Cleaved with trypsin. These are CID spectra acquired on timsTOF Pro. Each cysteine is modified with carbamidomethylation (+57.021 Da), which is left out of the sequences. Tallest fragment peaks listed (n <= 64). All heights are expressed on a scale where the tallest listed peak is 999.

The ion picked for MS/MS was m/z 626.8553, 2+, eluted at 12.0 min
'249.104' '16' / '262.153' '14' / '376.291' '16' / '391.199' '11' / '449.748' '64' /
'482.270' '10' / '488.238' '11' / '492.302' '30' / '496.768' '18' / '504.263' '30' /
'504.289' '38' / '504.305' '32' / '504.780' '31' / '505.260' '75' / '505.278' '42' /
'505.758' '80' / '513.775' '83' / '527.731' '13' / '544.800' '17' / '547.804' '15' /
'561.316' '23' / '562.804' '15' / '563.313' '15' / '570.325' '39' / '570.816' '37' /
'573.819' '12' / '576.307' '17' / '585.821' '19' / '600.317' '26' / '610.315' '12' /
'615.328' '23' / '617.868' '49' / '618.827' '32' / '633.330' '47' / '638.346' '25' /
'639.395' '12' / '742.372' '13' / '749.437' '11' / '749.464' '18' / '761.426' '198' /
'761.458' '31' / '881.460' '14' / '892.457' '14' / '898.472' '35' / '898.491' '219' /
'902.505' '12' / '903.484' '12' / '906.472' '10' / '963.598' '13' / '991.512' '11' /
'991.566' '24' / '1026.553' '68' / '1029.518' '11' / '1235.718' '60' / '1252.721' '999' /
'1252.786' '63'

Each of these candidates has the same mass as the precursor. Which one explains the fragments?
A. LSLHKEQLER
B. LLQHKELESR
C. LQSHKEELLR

Choice B, LLQHKELESR.

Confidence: very high, 99%
Fragment matches: 262.153 -> y2+, 391.199 -> y3+, 449.748 -> y7++, 492.302 -> b4+, 504.289 -> y4+, 504.780 -> y8-H2O++, 505.260 -> y8-NH3++, 505.758 -> y8-NH3++ 13C, 513.775 -> y8++, 561.316 -> y9-H2O++, 570.325 -> y9++, 615.328 -> y5-H2O+, 617.868 -> parent-H2O++, 633.330 -> y5+, 749.437 -> b6+, 761.426 -> y6+, 881.460 -> y7-NH3+, 898.472 -> y7+, 991.566 -> b8+, 1026.553 -> y8+, 1252.721 -> parent+